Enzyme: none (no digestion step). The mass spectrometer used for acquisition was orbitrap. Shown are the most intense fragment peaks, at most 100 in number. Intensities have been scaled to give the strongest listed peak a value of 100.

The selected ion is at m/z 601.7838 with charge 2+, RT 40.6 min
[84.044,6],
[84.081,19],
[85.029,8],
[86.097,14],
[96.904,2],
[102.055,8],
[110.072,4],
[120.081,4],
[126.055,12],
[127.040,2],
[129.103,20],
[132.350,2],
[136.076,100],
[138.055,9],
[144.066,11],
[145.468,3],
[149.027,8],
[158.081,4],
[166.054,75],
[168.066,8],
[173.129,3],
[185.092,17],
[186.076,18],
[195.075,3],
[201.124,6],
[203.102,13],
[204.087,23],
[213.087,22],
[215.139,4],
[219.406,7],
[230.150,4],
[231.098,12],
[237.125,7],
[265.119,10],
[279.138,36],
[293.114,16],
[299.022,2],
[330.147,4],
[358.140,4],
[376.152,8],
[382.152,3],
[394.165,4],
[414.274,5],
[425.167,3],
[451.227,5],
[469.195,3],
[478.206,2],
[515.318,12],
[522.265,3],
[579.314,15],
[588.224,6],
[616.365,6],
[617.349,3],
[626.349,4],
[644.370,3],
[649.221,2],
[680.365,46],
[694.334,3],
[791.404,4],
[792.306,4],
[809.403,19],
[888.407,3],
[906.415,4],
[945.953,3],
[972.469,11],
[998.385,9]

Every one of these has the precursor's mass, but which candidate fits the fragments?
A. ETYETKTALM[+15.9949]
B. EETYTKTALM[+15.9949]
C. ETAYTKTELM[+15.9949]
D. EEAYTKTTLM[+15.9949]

Answer: A
b and y ions matched in the spectrum: 9 for A, 5 for B, 6 for C and 2 for D.

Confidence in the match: very strong, 99%
Annotated peaks: 166.054 [y1] | 279.138 [y2] | 451.227 [y4] | 579.314 [y5] | 680.365 [y6] | 809.403 [y7] | 972.469 [y8] | 231.098 [b2] | 394.165 [b3] | 215.139 [y2-CH4SO] | 515.318 [y5-CH4SO] | 616.365 [y6-CH4SO] | 791.404 [y7-H2O] | 213.087 [b2-H2O] | 376.152 [b3-H2O] | 906.415 [b8-H2O] | 102.055 [a1] | 203.102 [a2] | 230.150 [int TK] | 237.125 [int TY-CO] | 265.119 [int TY] | 293.114 [int YE] | 414.274 [int KTAL] | 84.044 [E-H2O immonium] | 84.081 [K-NH3 immonium] | 86.097 [L/I immonium] | 136.076 [Y immonium]